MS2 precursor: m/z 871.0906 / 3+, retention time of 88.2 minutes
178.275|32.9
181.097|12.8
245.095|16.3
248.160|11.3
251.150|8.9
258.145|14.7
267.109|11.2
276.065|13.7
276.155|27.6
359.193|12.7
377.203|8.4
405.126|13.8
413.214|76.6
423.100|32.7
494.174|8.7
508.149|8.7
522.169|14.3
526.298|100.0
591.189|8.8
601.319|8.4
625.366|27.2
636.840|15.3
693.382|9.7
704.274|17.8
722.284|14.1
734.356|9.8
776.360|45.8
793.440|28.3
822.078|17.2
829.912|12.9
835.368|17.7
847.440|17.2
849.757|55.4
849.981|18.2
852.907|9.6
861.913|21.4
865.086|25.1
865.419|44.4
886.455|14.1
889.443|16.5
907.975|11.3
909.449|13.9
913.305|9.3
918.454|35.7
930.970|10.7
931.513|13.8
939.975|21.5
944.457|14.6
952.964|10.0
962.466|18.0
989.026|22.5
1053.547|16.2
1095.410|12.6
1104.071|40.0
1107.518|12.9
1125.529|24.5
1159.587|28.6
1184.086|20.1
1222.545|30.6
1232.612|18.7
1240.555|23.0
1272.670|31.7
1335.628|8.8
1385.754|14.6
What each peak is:
276.155 y2
413.214 y3
526.298 y4
625.366 y5
776.360 y6
889.443 y7
1159.587 y9
1272.670 y10
636.840 y10^2+
1385.754 y11
693.382 y11^2+
793.440 y13^2+
849.981 y14^2+
931.513 y15^2+
989.026 y16^2+
1053.547 y17^2+
1104.071 y18^2+
1184.086 y19^2+
1232.612 y20^2+
822.078 y20^3+
245.095 b2
405.126 b3
913.305 b7
861.913 b14^2+
918.454 b15^2+
258.145 y2-H2O
181.097 b2-CH4SO
1095.410 b9-H2O
852.907 b14-H2O^2+
909.449 b15-H2O^2+
849.757 precursor-CH4SO^3+
865.086 precursor-H2O^3+
865.419 precursor-NH3^3+
251.150 int LH
267.109 int HE
Best candidate: M(ox)PC(cam)TEDYLSLILNRLC(triox)VLHEK [90%]
PTMs: oxidation on M1, carbamidomethylation on C3 and trioxidation on C16
Calculated mass: 2610.2492 Da
Precursor mass error: +0.3 ppm
Share of listed intensity explained: 67%
Taxon: Bos taurus

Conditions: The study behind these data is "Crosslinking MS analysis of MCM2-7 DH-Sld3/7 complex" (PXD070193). Sample species: Saccharomyces cerevisiae. Experimental condition: run type: fraction series; material: purified MCM2-7 double hexamer-Sld3/Sld7 protein complex; treatment: BS3 crosslinking; dose: 5 mM BS3; extract: tryptic peptides, size exclusion enriched crosslinked peptides; fraction: SEC fraction 8. The proteins underwent trypsin digestion. Measured on Orbitrap Fusion Lumos.